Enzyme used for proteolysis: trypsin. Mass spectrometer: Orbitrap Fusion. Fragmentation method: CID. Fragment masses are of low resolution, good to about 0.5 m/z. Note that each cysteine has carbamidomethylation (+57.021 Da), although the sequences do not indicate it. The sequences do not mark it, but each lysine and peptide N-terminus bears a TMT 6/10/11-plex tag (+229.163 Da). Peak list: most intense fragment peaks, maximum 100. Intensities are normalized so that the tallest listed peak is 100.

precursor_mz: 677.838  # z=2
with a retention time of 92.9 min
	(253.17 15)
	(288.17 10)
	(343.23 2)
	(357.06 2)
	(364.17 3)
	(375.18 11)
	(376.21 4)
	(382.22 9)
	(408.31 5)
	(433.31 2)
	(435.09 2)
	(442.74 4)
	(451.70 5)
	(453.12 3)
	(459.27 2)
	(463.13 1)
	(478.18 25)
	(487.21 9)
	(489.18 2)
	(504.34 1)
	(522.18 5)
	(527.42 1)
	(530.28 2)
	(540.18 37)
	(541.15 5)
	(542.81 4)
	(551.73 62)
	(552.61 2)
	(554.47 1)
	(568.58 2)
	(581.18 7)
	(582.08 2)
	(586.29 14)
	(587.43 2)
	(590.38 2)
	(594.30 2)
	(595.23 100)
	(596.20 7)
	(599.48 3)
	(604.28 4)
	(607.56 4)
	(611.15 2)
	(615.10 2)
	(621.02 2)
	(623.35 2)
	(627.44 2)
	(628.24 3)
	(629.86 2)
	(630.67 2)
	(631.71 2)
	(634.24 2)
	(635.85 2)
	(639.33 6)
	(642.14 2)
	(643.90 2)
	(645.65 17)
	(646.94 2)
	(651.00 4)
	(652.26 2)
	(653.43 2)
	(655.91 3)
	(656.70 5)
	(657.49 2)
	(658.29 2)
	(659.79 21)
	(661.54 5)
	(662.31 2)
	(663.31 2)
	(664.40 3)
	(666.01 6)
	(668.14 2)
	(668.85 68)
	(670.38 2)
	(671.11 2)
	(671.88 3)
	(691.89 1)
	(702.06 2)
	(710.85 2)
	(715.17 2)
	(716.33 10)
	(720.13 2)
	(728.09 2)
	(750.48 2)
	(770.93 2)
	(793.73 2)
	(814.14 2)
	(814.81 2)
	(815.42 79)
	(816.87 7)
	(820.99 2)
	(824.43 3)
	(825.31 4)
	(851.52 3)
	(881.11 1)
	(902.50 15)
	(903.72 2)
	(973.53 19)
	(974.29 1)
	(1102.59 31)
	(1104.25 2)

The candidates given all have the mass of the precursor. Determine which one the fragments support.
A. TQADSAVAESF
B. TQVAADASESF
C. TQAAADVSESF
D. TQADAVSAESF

D - TQADAVSAESF. Match counts for b and y ions: 12 for A, 8 for B, 8 for C and 14 for D.

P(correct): 99%
Fragment annotation:
  815.42 b6
  668.85 parent-H2O²⁺
  540.18 y5
  1102.59 b9
  973.53 b8
  253.17 y2
  902.50 b7
  716.33 b5
  382.22 y3
  639.33 y6
  541.15 y5+i
  522.18 y5-H2O
  825.31 y8
  453.12 y4
  364.17 y3-H2O
  628.24 b4-NH3